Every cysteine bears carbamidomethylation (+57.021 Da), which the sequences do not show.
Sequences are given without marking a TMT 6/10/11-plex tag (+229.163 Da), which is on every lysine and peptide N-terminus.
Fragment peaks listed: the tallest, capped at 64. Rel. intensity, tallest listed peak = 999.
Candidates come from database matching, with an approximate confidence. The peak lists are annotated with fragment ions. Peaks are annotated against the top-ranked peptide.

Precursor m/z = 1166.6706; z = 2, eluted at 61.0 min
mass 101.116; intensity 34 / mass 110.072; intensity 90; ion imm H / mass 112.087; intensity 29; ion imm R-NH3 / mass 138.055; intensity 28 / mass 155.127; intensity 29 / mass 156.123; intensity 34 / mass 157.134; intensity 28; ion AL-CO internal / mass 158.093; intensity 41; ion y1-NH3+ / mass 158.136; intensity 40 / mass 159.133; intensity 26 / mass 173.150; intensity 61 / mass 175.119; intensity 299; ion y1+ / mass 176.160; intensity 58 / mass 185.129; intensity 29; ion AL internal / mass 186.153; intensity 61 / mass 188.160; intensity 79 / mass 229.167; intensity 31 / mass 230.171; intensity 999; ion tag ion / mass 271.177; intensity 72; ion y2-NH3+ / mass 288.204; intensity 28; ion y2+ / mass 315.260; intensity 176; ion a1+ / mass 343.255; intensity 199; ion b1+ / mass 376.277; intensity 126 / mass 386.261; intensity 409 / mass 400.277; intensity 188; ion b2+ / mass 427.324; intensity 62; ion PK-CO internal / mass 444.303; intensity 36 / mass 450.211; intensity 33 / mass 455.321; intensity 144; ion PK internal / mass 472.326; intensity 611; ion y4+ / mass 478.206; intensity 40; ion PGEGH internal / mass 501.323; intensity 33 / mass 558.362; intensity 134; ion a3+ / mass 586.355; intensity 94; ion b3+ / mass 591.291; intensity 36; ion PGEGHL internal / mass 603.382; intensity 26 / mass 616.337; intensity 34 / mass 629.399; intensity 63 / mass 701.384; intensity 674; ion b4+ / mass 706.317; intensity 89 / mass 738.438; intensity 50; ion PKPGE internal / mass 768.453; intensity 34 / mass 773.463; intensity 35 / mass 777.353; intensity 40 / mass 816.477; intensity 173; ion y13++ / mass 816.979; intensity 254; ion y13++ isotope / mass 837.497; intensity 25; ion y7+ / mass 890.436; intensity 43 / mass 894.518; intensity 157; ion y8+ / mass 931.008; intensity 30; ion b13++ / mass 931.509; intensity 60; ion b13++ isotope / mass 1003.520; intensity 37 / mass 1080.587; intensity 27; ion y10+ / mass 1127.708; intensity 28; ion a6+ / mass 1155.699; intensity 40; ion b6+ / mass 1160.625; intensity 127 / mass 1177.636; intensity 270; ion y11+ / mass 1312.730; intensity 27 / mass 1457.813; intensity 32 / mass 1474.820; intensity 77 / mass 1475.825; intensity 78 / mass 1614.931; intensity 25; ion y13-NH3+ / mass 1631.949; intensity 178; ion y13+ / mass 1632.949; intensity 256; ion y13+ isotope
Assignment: LGWDPKPGEGHLDALLR (confidence 0.99)
Chemical formula: C101[13C]8H172N26[15N]2O28 | Intensity explained: 75% | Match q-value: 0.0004 | From protein: Puromycin-sensitive aminopeptidase (Npepps, Q11011) | Observed mass: 2331.327 Da

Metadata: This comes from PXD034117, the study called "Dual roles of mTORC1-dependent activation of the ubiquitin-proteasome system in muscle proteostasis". Taxon: Mus musculus. Conditions of this sample: material: skeletal muscle. Protein cleavage by trypsin. Spectra were acquired on Q Exactive HF.